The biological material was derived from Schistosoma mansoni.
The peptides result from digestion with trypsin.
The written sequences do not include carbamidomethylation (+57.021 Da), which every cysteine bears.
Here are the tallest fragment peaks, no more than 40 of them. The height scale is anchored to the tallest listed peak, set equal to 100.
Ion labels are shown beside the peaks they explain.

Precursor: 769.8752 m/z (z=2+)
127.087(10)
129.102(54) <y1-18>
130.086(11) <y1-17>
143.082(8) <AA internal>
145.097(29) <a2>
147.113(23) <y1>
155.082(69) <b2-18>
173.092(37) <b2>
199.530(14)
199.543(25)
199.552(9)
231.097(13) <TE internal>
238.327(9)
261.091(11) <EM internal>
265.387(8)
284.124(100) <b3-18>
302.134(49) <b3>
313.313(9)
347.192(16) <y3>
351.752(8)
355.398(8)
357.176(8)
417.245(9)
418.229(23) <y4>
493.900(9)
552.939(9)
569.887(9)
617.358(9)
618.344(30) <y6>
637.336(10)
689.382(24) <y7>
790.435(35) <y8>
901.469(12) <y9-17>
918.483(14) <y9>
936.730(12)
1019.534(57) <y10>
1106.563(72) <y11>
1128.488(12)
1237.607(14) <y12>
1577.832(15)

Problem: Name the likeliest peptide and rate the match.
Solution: ATEMSTQTASLAAQ(deam)K
Chance of being right: 0.98

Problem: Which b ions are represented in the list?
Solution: b2 and b3.